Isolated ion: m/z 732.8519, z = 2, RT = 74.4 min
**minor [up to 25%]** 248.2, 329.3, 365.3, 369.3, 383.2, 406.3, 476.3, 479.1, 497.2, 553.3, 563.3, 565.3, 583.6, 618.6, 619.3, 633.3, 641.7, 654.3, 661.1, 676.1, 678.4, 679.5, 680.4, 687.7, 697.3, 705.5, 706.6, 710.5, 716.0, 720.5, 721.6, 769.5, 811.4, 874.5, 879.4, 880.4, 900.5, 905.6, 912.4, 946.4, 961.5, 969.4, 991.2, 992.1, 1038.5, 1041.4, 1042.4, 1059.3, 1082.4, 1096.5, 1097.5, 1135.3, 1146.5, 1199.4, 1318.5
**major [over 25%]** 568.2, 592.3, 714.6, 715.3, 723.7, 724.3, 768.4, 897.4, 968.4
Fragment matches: y2 +TK = 248.2; y4 +SA = 406.3; y5 +F = 553.3; y6 +T = 654.3; y7 +N = 768.4; y8 +E = 897.4; y9 +A = 968.4; y10 +N = 1082.4; y11++ +T = 592.3; y12++ +V = 641.7; b4 = 383.2; b5 +N = 497.2; b6 +A = 568.2; b7 +E = 697.3; b8 +N = 811.4; b9 +T = 912.4; b11 +FS = 1146.5; b13 +AT = 1318.5; y8-H2O = 879.4; y8-NH3 = 880.4; b4-H2O = 365.3; b5-H2O = 479.1; b7-NH3 = 680.4; b10-H2O = 1041.4; b12-H2O = 1199.4; precursor-H2O++ = 723.7; y7 13C = 769.5; y9 13C = 969.4
Match: [Gln->pyro-Glu]-QAVTNAENTFSATK
Conf.: near certain, 99%
Other candidates: none close
Mods: cyclisation to pyroglutamate on the N-terminus | Theoretical neutral mass: 1463.6892 Da | Bond coverage: 12 of 13 | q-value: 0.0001 | Observed mass: 1463.689 Da | Stretches of unproven order: Q1-A2

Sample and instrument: Organism: Magallana gigas. Conditions of this sample: material: gill mitochondria; extract: phosphoprotein-enriched mitochondrial proteins. Protease for the digest: trypsin. The fragmentation method was CID. The fragment scans are low resolution (about ±0.5 m/z).